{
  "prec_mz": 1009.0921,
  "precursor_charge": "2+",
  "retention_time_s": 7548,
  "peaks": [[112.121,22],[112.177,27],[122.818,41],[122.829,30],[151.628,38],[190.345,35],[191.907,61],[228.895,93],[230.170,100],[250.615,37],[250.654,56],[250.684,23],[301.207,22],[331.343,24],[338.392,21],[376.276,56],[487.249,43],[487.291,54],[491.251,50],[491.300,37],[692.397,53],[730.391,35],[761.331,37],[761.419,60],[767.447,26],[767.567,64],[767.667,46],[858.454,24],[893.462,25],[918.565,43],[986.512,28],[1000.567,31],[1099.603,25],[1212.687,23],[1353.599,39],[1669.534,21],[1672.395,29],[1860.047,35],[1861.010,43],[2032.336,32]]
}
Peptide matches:
1. [TMT6plex]-AQETAQQILLGMQK[TMT6plex] | 90%
Mods: a TMT 6/10/11-plex tag on the N-terminus and a TMT 6/10/11-plex tag on K14
Elemental formula: C82[13C]8H155N21[15N]2O26S
Theoretical neutral mass: 2016.1443 Da
Intensity explained: 28%
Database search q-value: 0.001
Observed mass: 2016.170 Da
Order not fixed by the main ion series: Q2-A5, G11-Q13
Explained peaks: y1 376.276, y4 692.397, y6 918.565, b1 301.207, b5 730.391, b6 858.454, b7 986.512, b8 1099.603, b9 1212.687, precursor-NH3^2 1000.567, whole tag 230.170

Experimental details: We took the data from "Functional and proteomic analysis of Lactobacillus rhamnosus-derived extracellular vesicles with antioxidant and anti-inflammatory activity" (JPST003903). The sample originates from Lacticaseibacillus rhamnosus. Sample conditions: strain: BS-Pro-8 (KCTC 15876BP); material: bacterial vesicles (extracellular vesicles and cell-derived vesicles, pooled); method: TMT 6-plex, nano-LC C18, Orbitrap Exploris 480; tmt channels: extracellular vesicles and cell-derived vesicles. Peptides were produced with trypsin as the protease. Precursors were fragmented using HCD.